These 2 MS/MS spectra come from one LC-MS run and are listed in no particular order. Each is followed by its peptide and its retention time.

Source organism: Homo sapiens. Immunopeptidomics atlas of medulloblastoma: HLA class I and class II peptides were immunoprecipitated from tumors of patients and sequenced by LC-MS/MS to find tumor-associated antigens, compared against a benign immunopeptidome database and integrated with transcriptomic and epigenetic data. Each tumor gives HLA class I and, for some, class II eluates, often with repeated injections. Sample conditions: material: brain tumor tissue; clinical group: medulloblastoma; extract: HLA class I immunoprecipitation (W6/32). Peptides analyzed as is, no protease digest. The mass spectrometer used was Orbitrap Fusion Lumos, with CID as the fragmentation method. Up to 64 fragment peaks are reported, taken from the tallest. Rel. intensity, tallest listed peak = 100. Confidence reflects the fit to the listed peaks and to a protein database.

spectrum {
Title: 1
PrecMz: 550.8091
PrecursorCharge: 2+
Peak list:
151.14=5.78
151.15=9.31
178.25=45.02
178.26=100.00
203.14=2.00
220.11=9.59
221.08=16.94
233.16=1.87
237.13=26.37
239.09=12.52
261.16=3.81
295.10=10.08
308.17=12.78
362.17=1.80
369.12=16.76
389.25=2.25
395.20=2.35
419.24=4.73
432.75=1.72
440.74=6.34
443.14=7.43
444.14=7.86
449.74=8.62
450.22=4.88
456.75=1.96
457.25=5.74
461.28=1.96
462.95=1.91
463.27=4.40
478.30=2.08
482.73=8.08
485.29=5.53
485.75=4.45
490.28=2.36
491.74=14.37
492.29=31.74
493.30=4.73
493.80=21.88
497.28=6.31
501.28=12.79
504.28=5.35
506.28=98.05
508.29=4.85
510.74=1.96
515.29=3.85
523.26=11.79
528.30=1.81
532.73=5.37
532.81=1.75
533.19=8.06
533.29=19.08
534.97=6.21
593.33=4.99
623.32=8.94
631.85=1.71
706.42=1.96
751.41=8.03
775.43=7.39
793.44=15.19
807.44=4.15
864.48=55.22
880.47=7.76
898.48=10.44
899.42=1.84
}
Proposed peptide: VHASLDKFLA (confidence 0.99)
Assignments: [(506.28, "b9++"), (864.48, "y8"), (237.13, "b2"), (793.44, "y7"), (501.28, "y9++"), (308.17, "b3"), (898.48, "b8"), (623.32, "b6"), (449.74, "b8++"), (751.41, "b7"), (880.47, "b8-H2O"), (775.43, "y7-H2O"), (440.74, "b8-H2O++"), (497.28, "b9-H2O++"), (504.28, "int. LDKF"), (593.33, "y5"), (508.29, "b5"), (261.16, "int. FL"), (490.28, "b5-H2O"), (395.20, "b4"), (389.25, "int. KFL"), (478.30, "y4"), (203.14, "y2"), (461.28, "y4-NH3"), (706.42, "y6"), (233.16, "int. FL-CO")]
Recorded at 44.1 min

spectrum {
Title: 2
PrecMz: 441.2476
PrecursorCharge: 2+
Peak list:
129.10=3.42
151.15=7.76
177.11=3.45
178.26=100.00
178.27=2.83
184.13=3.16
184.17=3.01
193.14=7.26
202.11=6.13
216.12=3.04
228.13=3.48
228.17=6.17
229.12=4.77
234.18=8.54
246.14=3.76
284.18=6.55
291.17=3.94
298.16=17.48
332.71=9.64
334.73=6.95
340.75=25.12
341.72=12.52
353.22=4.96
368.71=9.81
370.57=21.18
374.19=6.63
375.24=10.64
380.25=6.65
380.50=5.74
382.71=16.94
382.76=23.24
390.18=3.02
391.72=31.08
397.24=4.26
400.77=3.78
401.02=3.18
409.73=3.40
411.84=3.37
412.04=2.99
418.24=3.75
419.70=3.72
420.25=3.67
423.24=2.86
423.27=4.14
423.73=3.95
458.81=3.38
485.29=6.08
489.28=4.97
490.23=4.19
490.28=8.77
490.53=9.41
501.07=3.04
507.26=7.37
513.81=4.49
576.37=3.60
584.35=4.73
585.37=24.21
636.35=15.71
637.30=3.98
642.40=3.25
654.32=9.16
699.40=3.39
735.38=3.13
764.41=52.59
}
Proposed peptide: KVFGGFQV (confidence 0.99)
Assignments: [(764.41, "b7"), (382.71, "b7++"), (636.35, "b6"), (375.24, "b3"), (654.32, "y6"), (507.26, "y5"), (374.19, "b7-NH3++"), (228.17, "b2"), (489.28, "b5"), (229.12, "y2-NH3"), (490.23, "y5-NH3"), (637.30, "y6-NH3"), (246.14, "y2"), (228.13, "y2-H2O"), (390.18, "int. GGFQ")]
Recorded at 51.0 min